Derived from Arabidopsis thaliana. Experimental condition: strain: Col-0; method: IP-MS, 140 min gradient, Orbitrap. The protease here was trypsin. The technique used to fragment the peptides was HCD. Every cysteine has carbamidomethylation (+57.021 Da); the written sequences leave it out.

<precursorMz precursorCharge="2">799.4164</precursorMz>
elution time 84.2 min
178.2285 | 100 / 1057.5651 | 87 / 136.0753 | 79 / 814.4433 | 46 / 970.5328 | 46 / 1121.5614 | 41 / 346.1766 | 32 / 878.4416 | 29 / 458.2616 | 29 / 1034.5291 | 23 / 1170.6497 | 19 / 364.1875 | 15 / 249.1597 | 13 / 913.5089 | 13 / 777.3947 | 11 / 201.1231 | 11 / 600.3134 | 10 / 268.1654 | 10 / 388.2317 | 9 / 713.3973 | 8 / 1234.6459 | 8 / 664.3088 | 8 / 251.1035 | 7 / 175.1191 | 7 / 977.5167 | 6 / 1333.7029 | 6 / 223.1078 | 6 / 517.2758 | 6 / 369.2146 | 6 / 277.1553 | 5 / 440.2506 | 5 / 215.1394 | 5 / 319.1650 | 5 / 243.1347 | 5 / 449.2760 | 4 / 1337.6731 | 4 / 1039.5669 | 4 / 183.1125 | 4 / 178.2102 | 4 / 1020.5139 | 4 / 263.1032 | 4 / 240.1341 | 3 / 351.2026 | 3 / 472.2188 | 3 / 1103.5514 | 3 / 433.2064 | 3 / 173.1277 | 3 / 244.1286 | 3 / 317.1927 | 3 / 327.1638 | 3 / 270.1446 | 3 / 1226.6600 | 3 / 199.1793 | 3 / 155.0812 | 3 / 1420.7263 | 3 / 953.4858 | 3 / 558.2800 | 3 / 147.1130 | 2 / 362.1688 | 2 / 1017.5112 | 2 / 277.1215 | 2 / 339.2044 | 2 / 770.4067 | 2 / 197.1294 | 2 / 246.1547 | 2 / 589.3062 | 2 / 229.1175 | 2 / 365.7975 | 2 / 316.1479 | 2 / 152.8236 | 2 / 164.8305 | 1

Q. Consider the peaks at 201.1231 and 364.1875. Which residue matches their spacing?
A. It works out to 163.0644, which fits tyrosine (Y) (residue mass 163.0633).

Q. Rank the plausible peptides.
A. {"LSYLSGVTIM[+15.9949]EAAAR": 0.99}

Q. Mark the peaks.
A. 136.0753 imm Y, 173.1277 a2, 175.1191 y1, 183.1125 b2-H2O, 201.1231 b2, 244.1286 SGV internal, 246.1547 y2, 317.1927 y3, 346.1766 b3-H2O, 364.1875 b3, 388.2317 y4, 517.2758 y5, 600.3134 y6-CH4SO, 664.3088 y6, 713.3973 y7-CH4SO, 777.3947 y7, 814.4433 y8-CH4SO, 878.4416 y8, 913.5089 y9-CH4SO, 970.5328 y10-CH4SO, 977.5167 y9, 1017.5112 y10-NH3, 1034.5291 y10, 1057.5651 y11-CH4SO, 1103.5514 y11-H2O, 1121.5614 y11, 1170.6497 y12-CH4SO, 1234.6459 y12

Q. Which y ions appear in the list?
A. y1, y2, y3, y4, y5, y6, y7, y8, y9, y10, y11 and y12.

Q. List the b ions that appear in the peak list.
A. b2 and b3.

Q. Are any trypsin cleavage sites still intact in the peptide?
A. Missed sites: 0.